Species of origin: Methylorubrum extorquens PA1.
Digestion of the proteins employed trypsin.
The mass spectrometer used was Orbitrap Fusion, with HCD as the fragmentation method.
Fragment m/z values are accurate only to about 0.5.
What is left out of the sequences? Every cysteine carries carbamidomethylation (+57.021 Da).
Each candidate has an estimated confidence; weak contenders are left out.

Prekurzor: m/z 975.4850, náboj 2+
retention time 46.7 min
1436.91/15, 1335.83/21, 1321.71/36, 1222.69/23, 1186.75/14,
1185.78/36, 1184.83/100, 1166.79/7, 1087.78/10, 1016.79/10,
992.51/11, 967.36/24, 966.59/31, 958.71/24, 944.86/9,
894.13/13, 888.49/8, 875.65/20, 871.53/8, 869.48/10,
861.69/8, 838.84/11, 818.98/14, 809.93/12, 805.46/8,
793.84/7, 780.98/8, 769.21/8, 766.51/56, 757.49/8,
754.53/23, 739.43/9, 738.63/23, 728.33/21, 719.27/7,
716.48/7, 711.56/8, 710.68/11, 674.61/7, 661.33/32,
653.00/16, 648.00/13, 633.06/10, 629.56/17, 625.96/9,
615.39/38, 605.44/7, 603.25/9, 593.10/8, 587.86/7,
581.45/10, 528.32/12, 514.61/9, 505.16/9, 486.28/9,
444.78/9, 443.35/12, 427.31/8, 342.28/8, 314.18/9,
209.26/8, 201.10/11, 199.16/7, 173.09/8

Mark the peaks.
615.39 y6 | 728.33 y7 +L | 958.71 y9 +TE | 1087.78 y10 +E | 1184.83 y11 +P | 593.10 y11^2 | 1321.71 y12 +H | 661.33 y12^2 | 1436.91 y13 +D | 719.27 y13^2 | 754.53 y14^2 +A | 818.98 y15^2 +E | 875.65 y16^2 +I | 201.10 b2 +SL | 314.18 b3 +I | 443.35 b4 +E | 514.61 b5 +A | 629.56 b6 +D | 766.51 b7 +H | 992.51 b9 +PE | 1222.69 b11 +TE | 1335.83 b12 +L | 780.98 b15^2 +PAG | 1166.79 y11-H2O | 173.09 a2 | 486.28 a5 | 738.63 a7 | 966.59 parent-H2O^2 | 1185.78 y11 isotope

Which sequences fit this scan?
1. SLIEADHPETELPAGQSR	confident

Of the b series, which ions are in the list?
b2, b3, b4, b5, b6, b7, b9, b11, b12 and b15.

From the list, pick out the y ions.
y6, y7, y9, y10, y11, y12, y13, y14, y15 and y16.

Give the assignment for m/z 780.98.
You are looking at b15^2 at m/z 780.98, which corresponds to the first 15 residues (SLIEADHPETELPAG), charge 2+.

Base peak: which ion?
The peak at m/z 1184.83 comes from y11, that is, the last 11 residues (PETELPAGQSR), charge 1+.